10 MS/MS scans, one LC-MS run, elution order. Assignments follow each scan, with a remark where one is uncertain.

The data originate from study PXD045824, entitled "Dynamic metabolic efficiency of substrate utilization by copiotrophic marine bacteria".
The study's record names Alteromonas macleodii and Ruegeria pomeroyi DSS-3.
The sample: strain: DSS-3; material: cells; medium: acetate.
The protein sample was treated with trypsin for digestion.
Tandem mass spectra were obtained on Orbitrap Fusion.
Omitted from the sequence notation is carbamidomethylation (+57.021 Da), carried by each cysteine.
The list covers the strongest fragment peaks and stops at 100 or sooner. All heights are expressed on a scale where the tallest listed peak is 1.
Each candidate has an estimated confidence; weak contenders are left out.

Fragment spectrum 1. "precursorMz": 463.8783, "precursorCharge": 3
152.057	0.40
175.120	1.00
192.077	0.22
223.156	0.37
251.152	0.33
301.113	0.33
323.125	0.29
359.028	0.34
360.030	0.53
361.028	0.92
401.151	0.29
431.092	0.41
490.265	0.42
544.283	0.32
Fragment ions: y1 (175.12), y4 (490.27), b2 (251.15), a2 (223.16)
Proposed sequence: LHM[Oxidation]EGAGMGDSLR - 0.15 or LHMEGAGM[Oxidation]GDSLR - 0.15

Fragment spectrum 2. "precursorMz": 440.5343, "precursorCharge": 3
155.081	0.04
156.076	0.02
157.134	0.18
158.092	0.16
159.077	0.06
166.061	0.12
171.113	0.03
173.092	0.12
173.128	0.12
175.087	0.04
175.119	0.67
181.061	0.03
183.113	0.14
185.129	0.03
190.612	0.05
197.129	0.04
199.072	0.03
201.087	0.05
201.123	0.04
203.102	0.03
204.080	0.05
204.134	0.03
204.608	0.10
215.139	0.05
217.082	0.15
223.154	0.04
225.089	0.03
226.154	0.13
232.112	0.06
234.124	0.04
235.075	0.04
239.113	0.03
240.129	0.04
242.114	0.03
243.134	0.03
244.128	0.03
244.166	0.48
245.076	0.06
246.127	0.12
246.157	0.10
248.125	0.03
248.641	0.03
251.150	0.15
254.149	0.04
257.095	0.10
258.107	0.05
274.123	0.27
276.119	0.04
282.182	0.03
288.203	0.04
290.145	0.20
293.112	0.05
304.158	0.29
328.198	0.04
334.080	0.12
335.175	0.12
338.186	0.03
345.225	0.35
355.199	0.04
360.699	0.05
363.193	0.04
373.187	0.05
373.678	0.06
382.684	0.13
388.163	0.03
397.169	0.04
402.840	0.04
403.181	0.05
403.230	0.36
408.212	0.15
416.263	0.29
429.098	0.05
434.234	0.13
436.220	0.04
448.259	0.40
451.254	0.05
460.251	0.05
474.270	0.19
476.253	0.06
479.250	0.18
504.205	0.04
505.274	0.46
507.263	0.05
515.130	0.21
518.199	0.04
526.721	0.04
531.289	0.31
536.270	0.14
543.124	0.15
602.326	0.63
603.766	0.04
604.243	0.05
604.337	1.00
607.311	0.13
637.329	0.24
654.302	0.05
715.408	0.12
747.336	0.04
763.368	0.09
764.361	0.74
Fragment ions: none
Proposed sequence: unassigned

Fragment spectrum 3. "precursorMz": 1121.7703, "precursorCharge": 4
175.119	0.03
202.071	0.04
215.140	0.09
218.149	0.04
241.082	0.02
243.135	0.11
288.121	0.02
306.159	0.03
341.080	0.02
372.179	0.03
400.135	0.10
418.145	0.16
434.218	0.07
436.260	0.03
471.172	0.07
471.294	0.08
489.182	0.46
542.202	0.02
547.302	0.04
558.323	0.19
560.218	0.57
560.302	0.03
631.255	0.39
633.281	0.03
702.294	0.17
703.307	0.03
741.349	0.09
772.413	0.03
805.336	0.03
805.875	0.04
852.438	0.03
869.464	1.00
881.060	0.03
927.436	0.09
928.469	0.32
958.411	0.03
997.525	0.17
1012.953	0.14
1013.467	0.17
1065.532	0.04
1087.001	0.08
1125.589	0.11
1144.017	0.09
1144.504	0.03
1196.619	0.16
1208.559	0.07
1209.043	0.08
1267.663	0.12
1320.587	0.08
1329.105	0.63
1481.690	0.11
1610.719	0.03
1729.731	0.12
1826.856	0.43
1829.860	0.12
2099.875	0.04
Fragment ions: none
Proposed sequence: no peptide assigned

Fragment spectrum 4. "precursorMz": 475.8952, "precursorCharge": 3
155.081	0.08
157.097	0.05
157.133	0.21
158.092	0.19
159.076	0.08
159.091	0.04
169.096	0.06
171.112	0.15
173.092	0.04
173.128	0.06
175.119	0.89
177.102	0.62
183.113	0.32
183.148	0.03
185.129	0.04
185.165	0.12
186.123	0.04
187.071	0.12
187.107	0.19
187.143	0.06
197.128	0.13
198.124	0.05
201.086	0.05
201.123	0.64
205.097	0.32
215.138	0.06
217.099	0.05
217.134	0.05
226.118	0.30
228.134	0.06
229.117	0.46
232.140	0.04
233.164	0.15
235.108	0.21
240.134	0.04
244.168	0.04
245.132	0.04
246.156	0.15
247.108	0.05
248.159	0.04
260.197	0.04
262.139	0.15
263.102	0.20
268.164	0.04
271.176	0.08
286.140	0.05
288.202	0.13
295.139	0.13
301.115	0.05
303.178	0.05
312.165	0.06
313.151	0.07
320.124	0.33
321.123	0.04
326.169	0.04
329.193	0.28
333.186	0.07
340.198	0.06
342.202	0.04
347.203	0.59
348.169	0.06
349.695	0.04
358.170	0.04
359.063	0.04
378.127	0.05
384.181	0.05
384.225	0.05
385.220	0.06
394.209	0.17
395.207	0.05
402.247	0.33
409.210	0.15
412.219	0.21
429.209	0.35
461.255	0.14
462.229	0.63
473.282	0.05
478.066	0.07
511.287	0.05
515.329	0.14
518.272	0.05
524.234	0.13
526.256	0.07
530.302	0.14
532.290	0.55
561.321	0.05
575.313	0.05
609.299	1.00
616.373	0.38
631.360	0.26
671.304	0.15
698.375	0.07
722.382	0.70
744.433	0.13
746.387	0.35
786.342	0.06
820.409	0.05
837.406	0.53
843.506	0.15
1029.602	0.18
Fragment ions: none
Proposed sequence: no peptide assigned
Seems to contain ions of: LDLFDTAR [z=2] - y1 (175.12), b2 (229.12), y2 (246.16), b3 (342.20), y3 (347.20), y4 (462.23), y5 (609.30), y6 (722.38), y7 (837.41)

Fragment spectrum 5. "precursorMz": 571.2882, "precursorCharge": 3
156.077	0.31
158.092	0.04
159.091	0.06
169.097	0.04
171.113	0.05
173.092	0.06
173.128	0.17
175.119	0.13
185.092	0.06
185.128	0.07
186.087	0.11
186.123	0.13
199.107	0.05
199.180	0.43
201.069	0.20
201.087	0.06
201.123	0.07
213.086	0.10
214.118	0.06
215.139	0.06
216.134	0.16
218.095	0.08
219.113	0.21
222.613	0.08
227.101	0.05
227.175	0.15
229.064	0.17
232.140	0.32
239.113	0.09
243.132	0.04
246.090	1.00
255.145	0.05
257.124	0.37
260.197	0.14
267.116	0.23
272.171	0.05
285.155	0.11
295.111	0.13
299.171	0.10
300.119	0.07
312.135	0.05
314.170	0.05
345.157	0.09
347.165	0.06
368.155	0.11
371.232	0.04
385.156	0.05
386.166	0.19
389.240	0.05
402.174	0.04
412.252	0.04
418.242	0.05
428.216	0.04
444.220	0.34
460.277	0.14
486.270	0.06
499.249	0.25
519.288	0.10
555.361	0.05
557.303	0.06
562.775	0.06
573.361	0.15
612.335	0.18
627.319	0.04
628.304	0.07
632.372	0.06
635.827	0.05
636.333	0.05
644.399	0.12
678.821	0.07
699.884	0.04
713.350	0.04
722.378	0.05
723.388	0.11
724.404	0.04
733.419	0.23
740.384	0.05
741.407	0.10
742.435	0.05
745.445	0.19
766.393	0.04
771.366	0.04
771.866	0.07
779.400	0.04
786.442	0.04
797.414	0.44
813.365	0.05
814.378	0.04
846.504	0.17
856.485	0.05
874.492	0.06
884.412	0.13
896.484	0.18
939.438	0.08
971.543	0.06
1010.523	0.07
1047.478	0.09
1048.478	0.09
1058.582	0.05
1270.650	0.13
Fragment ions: none
Proposed sequence: no peptide assigned
Seems to contain ions of: LLSKPDSPETALAELK [z=3] - b2 (227.18), y2 (260.20), y3 (389.24), y4 (460.28), y5 (573.36), y6 (644.40), y7 (745.45), y8 (874.49), y9 (971.54), y12 (1270.65)

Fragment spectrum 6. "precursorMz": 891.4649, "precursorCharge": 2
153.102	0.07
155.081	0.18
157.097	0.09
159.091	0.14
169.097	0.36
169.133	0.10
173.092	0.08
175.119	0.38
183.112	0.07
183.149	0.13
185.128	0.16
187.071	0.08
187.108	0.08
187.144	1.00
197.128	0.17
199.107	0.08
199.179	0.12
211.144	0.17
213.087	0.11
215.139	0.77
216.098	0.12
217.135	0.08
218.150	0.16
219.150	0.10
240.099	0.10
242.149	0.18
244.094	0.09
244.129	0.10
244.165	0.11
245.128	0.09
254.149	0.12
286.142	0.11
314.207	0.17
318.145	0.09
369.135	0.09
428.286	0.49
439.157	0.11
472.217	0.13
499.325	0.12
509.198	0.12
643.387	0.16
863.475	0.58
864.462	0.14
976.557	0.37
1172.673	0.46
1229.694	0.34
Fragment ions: none
Proposed sequence: no reliable match
Seems to contain ions of: AGYDFGPVLGYGVLGAAR [z=2] - y1 (175.12), y7 (643.39), y9 (863.48), y10 (976.56), y12 (1172.67), y13 (1229.69)

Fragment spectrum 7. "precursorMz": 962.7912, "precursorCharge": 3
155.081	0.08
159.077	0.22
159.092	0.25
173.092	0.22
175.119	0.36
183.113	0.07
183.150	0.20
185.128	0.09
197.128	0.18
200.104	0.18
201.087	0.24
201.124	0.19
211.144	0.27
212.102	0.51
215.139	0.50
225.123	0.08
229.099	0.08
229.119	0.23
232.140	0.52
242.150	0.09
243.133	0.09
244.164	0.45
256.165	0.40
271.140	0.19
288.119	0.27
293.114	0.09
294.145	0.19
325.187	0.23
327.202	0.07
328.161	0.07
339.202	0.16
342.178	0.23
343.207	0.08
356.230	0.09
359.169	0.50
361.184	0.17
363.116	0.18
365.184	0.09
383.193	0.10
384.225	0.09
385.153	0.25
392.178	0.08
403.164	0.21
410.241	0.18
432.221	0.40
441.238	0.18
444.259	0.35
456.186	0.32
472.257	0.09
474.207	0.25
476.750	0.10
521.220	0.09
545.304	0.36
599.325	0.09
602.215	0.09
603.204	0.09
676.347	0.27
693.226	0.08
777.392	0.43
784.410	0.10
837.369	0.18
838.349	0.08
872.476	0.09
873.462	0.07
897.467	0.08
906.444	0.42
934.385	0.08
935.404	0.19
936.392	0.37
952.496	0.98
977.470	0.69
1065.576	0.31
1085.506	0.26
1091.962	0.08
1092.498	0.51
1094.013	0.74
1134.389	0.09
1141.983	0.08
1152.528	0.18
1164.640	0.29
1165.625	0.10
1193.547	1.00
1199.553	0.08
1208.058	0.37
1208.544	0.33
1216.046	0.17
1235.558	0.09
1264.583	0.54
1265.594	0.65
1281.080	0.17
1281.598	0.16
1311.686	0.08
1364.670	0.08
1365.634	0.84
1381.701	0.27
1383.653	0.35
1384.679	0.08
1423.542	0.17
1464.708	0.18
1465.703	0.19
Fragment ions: y1 (175.12), y7 (837.37), y12 (1383.65), y19++ (1094.01), y21++ (1208.06), y22++ (1281.60), b2 (211.14), b3 (325.19), b4 (472.26), y12-H2O (1365.63), y19-NH3++ (1085.51), y21-NH3++ (1199.55), a2 (183.15), a4 (444.26)
Proposed sequence: IPNFPMPPLMNNHGNYIVSMANVCR - 0.90
Modifications: only the fixed ones | Molecular formula: C126H196N36O34S4 | Precursor error: -2.8 ppm | Matched intensity: 19% | Order not shown by the fragments: I1-P2, P5-M6, P7-H13, G14-V18, S19-C24

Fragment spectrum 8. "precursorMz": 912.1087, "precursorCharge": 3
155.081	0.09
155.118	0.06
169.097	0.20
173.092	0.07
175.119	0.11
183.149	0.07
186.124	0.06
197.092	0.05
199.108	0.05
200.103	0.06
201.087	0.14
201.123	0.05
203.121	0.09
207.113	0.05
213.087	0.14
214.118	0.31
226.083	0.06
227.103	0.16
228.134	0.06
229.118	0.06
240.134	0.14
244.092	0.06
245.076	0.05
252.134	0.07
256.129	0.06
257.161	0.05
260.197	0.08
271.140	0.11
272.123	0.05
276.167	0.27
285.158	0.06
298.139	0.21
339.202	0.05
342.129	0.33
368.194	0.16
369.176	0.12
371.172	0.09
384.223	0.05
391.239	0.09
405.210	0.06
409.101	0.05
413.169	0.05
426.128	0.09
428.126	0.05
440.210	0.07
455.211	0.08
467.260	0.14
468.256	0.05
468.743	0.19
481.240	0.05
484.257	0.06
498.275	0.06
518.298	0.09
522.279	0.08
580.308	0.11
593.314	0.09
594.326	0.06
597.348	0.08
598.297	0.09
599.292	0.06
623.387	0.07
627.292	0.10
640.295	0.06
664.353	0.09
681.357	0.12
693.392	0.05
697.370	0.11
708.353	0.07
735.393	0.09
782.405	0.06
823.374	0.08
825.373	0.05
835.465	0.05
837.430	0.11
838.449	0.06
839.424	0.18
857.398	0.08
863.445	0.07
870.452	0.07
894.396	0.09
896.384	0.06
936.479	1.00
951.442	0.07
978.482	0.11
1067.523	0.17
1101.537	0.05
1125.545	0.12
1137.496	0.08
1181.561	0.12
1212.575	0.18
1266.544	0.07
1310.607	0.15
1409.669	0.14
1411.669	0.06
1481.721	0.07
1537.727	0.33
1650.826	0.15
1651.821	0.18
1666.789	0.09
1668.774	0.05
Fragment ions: none
Proposed sequence: unknown
Seems to contain ions of: VKDDGILEPFGVSLEDAQDMVMTAR [z=3] - y1 (175.12), y6 (708.35), b8 (870.45), y8 (951.44), y10 (1137.50), y11 (1266.54)

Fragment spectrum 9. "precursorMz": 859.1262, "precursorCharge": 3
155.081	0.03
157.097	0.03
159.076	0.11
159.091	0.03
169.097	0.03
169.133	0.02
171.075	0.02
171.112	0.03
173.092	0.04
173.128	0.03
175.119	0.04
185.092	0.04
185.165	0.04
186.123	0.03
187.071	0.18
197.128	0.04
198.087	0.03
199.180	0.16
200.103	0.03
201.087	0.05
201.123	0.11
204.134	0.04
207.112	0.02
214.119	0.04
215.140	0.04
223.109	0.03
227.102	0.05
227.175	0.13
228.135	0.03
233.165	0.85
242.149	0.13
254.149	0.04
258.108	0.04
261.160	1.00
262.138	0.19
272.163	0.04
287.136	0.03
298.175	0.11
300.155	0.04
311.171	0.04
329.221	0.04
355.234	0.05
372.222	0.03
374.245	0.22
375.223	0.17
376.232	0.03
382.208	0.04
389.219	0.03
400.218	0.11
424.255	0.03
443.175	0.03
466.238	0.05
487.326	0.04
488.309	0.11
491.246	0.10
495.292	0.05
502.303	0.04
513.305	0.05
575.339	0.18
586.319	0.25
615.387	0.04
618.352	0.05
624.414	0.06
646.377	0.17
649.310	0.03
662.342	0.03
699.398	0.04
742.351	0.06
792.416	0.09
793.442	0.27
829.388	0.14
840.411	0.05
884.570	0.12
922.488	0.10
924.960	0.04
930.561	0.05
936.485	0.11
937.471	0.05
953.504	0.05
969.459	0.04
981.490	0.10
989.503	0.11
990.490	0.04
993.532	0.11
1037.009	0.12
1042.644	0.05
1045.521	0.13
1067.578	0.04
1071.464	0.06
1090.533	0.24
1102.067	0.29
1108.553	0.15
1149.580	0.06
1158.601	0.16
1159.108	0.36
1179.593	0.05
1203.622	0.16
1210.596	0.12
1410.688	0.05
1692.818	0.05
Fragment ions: none
Proposed sequence: no confident match

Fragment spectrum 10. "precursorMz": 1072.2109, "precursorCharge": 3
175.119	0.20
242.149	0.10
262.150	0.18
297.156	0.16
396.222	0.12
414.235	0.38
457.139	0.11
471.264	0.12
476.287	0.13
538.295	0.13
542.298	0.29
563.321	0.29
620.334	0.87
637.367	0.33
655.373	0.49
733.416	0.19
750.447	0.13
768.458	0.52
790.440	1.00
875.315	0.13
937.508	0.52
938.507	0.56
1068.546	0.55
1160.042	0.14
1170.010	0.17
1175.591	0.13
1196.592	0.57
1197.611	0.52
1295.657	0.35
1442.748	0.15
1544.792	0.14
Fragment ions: none
Proposed sequence: not identified